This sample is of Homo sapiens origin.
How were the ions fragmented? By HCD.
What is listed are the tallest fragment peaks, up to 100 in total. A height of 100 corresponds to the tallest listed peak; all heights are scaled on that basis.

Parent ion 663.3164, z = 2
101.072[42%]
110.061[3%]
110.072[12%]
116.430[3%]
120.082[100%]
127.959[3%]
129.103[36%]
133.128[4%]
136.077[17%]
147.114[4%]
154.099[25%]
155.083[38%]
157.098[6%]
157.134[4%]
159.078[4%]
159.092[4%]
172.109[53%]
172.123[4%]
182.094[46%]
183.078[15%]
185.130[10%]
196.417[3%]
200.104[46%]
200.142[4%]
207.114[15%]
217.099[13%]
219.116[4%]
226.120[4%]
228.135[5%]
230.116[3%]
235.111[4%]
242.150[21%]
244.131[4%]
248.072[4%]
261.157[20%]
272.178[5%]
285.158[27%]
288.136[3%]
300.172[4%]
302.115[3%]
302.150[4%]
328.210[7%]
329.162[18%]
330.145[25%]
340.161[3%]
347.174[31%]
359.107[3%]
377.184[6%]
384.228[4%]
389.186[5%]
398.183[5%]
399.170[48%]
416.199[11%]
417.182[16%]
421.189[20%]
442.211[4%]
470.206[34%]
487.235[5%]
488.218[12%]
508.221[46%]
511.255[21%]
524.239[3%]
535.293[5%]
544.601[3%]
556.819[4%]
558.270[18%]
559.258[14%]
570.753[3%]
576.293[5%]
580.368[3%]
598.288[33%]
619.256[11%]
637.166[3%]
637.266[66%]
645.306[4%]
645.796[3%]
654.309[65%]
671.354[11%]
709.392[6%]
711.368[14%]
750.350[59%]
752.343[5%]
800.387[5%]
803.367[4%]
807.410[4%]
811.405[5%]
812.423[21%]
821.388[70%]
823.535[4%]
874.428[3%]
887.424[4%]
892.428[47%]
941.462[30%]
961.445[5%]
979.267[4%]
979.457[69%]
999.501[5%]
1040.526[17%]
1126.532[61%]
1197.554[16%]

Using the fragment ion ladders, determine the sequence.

The neutral mass calculated from the precursor m/z 663.3164 and charge 2+ is 1324.618 Da.

The y series is read from the C-terminus and starts from water plus a proton (19.018):
y1 147.114: +128.096 = K
y2 261.157: +114.043 = N
y3 421.189: +160.032 = C(+57.02)
y4 508.221: +87.032 = S
y5 637.266: +129.045 = E
y6 750.350: +113.084 = L/I
y7 821.388: +71.038 = A
y8 892.428: +71.040 = A
y9 979.457: +87.029 = S
y10 1126.532: +147.075 = F
Last y ion to whole peptide (MH+): 199.09 = maybe A + Q; order not shown

b ladder, starting at 1.007 for a proton, read from the N-terminus:
b2 200.104: +199.097 = maybe A + Q; order not shown
b3 347.174: +147.070 = F

Putting the steps together: [gap 199.097]FSAALESC(+57.02)NK. This is not a full sequence. Mass does not tell L from I, so L stands for either.

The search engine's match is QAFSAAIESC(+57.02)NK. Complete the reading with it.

199.097 = QA (calculated 199.096)
Total: 1324.608 Da calculated, 1324.618 Da from the precursor.

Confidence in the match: very high, 99%
Annotation: a1 at 101.072, immonium F at 120.082, y1-18 at 129.103, y1 at 147.114, int. AI-28 at 157.134, int. SA at 159.078, a2 at 172.109, b2-18 at 182.094, b2-17 at 183.078, int. AI at 185.130, b2 at 200.104, int. FS-28 at 207.114, int. FS-18 at 217.099, int. AF at 219.116, int. SAA at 230.116, int. FS at 235.111, y2-17 at 244.131, int. SC(+57.02) at 248.072, y2 at 261.157, b3-18 at 329.162, b3-17 at 330.145, b3 at 347.174, int. AFSA at 377.184, b4-18 at 416.199, b4-17 at 417.182, y3 at 421.189, b5-18 at 487.235, b5-17 at 488.218, y4 at 508.221, b6-18 at 558.270, b6-17 at 559.258, y5-18 at 619.256, y5 at 637.266, precursor-18^2 at 654.309, b7-18 at 671.354, y6 at 750.350, y7 at 821.388, b9-18 at 887.424, y8 at 892.428, y9-18 at 961.445, y9 at 979.457, y10 at 1126.532